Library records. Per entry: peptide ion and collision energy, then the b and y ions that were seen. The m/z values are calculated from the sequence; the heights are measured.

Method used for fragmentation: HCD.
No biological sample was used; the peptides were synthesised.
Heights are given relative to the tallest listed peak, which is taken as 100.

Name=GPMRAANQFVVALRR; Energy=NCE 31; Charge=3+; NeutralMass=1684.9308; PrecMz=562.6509
peak_mz,height,Annotation
155.081,13,b2
175.119,100,y1
258.174,12,y4^2+
307.708,21,y5^2+
331.220,5,y2
357.243,18,y6^2+
413.703,28,b8^2+
430.777,12,y7^2+
444.304,9,y3
487.237,31,b9^2+
513.260,6,b5
515.341,36,y4
536.771,16,b10^2+
586.306,10,b11^2+
587.346,14,y10^2+
622.865,40,y11^2+
698.340,19,b7
713.478,24,y6
756.417,72,b14^2+
826.399,39,b8
973.467,26,b9
1072.536,14,b10

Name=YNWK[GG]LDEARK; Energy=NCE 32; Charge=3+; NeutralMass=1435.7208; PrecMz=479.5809
peak_mz,height,Annotation
147.113,15,y1
252.150,4,y4^2+
278.114,25,b2
303.214,3,y2
309.664,6,y5^2+
366.206,9,y6^2+
374.251,28,y3
464.193,4,b3
487.275,28,y7^2+
503.294,38,y4
580.315,58,y8^2+
618.321,73,y5
637.336,26,y9^2+
706.331,3,b4
731.405,100,y6
973.543,21,y7

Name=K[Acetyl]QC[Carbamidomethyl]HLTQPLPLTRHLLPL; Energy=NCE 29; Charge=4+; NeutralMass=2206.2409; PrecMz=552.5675
peak_mz,height,Annotation
229.155,100,y2
298.634,1,b4^2+
299.171,2,b2
342.239,2,y3
355.176,1,b5^2+
405.700,5,b6^2+
469.729,23,b7^2+
518.256,18,b8^2+
530.337,1,y9^2+
574.798,10,b9^2+
584.982,11,b14^3+
596.261,5,b4
622.677,10,b15^3+
660.372,5,b16^3+
709.345,1,b5
808.440,3,b13^2+
810.393,3,b6
849.531,1,y7
876.970,20,b14^2+
933.512,4,b15^2+
938.451,18,b7
1059.667,6,y9
1148.588,2,b9

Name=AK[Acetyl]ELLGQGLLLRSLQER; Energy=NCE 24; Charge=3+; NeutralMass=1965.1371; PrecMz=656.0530
peak_mz,height,Annotation
242.150,23,b2
371.193,14,b3
484.277,7,b4
507.806,1,y8^2+
592.859,4,y10^2+
597.361,5,b5
656.888,5,y11^2+
685.399,49,y12^2+
741.941,33,y13^2+
798.483,38,y14^2+
863.005,100,y15^2+

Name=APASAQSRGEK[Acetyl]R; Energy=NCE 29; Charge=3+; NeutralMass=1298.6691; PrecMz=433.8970
peak_mz,height,Annotation
169.097,10,b2
175.119,1,y1
240.134,1,b3
345.224,2,y2
451.744,2,y7^2+
487.262,8,y8^2+
530.778,49,y9^2+
531.289,21,y4
566.297,100,y10^2+
614.823,22,y11^2+

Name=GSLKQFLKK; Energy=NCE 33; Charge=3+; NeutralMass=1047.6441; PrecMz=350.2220
peak_mz,height,Annotation
145.061,15,b2
147.113,100,y1
194.650,2,y3^2+
275.208,52,y2
386.240,6,b4
388.292,25,y3
396.261,24,y6^2+
452.803,10,y7^2+
514.298,16,b5
535.360,27,y4
661.367,4,b6
663.419,32,y5
791.514,18,y6

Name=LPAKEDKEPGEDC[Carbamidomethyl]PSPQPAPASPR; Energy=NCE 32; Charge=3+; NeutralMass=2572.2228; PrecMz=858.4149
peak_mz,height,Annotation
211.144,6,b2
264.150,3,y5^2+
272.172,6,y2
282.181,3,b3
348.195,4,y7^2+
359.204,3,y3
410.276,4,b4
430.241,2,y4
460.751,16,y9^2+
504.267,2,y10^2+
527.294,26,y5
539.319,3,b5
552.793,6,y11^2+
597.804,3,b11^2+
598.331,5,y6
632.809,4,y12^2+
654.346,5,b6
655.317,6,b12^2+
690.322,1,y13^2+
695.383,100,y7
735.332,13,b13^2+
782.441,4,b7
783.859,3,b14^2+
823.442,6,y8
827.375,9,b15^2+
831.881,10,y16^2+
875.901,2,b16^2+
911.483,12,b8
920.495,63,y9
939.931,6,b17^2+
1007.527,11,y10
1008.536,6,b9
1023.975,1,b19^2+
1082.484,2,y20^2+
1104.580,29,y11
1146.532,2,y21^2+
1182.050,3,y22^2+
1194.600,2,b11
1264.610,4,y12
1309.627,3,b12
1379.637,3,y13
1469.658,6,b13
1653.742,3,b15
1662.754,2,y16

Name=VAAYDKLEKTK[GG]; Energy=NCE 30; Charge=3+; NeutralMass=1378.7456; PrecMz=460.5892
peak_mz,height,Annotation
171.113,42,b2
242.150,5,b3
261.156,19,y1
362.203,17,y2
430.764,15,y6^2+
488.277,21,y7^2+
490.298,19,y3
569.809,34,y8^2+
605.327,97,y9^2+
619.341,31,y4
640.846,100,y10^2+
732.425,36,y5
860.520,12,y6
975.547,14,y7
1138.610,3,y8

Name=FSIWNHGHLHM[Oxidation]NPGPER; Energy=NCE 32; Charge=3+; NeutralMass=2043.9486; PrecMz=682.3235
peak_mz,height,Annotation
175.119,31,y1
235.108,46,b2
401.214,6,y3
477.217,27,y8^2+
533.759,19,y9^2+
555.289,83,y5
602.288,26,y10^2+
615.302,30,b10^2+
630.799,35,y11^2+
648.314,6,b5
669.331,46,y6
699.328,66,y12^2+
745.841,26,b12^2+
756.350,72,y13^2+
785.373,9,b6
816.367,33,y7
849.389,100,y14^2+
905.931,37,y15^2+
949.447,34,y16^2+
953.426,24,y8
979.453,16,b8
1092.537,22,b9

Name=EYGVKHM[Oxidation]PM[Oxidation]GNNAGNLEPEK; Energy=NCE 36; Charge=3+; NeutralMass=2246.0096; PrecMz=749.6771
peak_mz,height,Annotation
147.113,21,y1
276.155,14,y2
293.113,4,b2
350.135,6,b3
373.208,100,y3
431.200,4,b7^2+
449.203,2,b4
502.251,6,y4
553.244,1,b9^2+
615.335,4,y5
638.776,3,b11^2+
693.820,2,y13^2+
695.798,3,b12^2+
729.378,2,y6
731.316,2,b13^2+
759.827,2,b14^2+
767.337,2,y14^2+
786.399,15,y7
816.848,3,b15^2+
857.436,10,y8
861.392,5,b7
873.390,1,b16^2+
971.479,6,y9
1142.544,5,y11
1386.632,2,y13

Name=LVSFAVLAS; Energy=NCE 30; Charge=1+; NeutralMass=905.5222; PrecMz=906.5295
peak_mz,height,Annotation
177.087,2,y2
213.160,22,b2
300.192,11,b3
447.260,6,b4
518.297,100,b5
617.366,37,b6
730.450,9,b7
801.487,3,b8

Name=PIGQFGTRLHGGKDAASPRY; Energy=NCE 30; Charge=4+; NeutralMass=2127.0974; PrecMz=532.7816
peak_mz,height,Annotation
182.081,6,y1
211.144,12,b2
268.166,1,b3
396.224,1,b4
435.235,8,y3
450.586,9,b13^3+
454.235,1,y8^2+
488.928,7,b14^3+
511.257,6,y10^2+
512.607,6,b15^3+
522.267,15,y4
529.278,5,y15^3+
536.286,5,b16^3+
554.307,2,b10^2+
565.297,2,b17^3+
578.301,7,y16^3+
579.786,1,y11^2+
593.304,14,y5
611.328,2,b12^2+
620.987,5,y17^3+
639.994,100,y18^3+
664.341,13,y6
675.375,3,b13^2+
677.689,34,y19^3+
779.368,12,y7
793.413,5,y15^2+
866.948,7,y16^2+
959.488,1,y18^2+

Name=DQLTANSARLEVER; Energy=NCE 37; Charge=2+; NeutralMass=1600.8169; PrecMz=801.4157
peak_mz,height,Annotation
175.119,100,y1
244.093,85,b2
304.162,5,y2
357.177,13,b3
403.230,19,y3
436.751,1,y7^2+
458.225,4,b4
480.267,4,y8^2+
529.262,2,b5
532.273,5,y4
537.289,3,y9^2+
572.807,3,y10^2+
623.331,5,y11^2+
645.357,9,y5
679.873,6,y12^2+
743.902,75,y13^2+
957.475,3,b9
959.527,2,y8
1070.559,2,b10
1199.601,5,b11
1245.655,2,y11
1298.670,3,b12
1427.713,4,b13